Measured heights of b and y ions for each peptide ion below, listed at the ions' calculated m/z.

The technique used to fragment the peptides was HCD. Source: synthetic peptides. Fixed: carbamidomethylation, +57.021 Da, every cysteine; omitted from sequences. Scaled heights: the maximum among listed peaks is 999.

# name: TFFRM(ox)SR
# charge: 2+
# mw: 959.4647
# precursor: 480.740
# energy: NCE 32
   Peak m/z  norm. int.         Ion
     175.12         818          y1
     249.12         999          b2
     262.15         397          y2
     356.68         109        y5++
     396.19          64          b3
     430.22         109        y6++
     552.29         239          b4
     786.36          44          b6
//

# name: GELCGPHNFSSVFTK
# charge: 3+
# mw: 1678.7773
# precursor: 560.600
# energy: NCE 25
   Peak m/z  norm. int.         Ion
     147.11          14          y1
     187.07         267          b2
     248.16          28          y2
     300.16          78          b3
     395.23          20          y3
     460.19          18          b4
     494.30           9          y4
     517.21           4          b5
     533.77          47        y9++
     581.33          23          y5
     582.30          64       y10++
     610.81         383       y11++
     668.36          44          y6
     690.82         750       y12++
     747.36         999       y13++
     815.43          22          y7
     929.47          24          y8
    1066.53           5          y9
    1163.58           3         y10
    1220.61           4         y11
//

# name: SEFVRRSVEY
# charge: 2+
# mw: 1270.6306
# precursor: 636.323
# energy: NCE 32
   Peak m/z  norm. int.         Ion
     182.08         329          y1
     217.08         506          b2
     311.12          78          y2
     364.15         189          b3
     388.21         177        b6++
     431.73         156        b7++
     454.75          77        y7++
     481.26          93        b8++
     528.29         999        y8++
     545.79         867        b9++
     592.81          57        y9++
     619.32         135          b5
     653.33         194          y5
//

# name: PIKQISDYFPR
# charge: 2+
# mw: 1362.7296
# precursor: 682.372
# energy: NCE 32
   Peak m/z  norm. int.         Ion
     175.12          86          y1
     211.14         338          b2
     272.17         191          y2
     339.24         193          b3
     419.24         100          y3
     467.30         358          b4
     577.30         999        y9++
     580.38         115          b5
     582.30         672          y4
     633.85         107       y10++
     667.41          19          b6
     697.33         142          y5
     782.44          52          b7
     784.36         771          y6
     897.45         853          y7
     945.50          14          b8
    1025.51         990          y8
    1092.57          20          b9
    1153.60         614          y9
    1266.68          60         y10
//

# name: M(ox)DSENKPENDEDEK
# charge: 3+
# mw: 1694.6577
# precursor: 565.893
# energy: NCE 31
   Peak m/z  norm. int.         Ion
     147.11         322          y1
     263.07         490          b2
     276.16         808          y2
     391.18          73          y3
     488.20         398        y8++
     520.22         267          y4
     552.25         120        y9++
     609.27         352       y10++
     673.79         303       y11++
     717.30         999       y12++
     749.29         107          y6
     774.82         560       y13++
     878.34          77          y7
     975.39         939          y8
//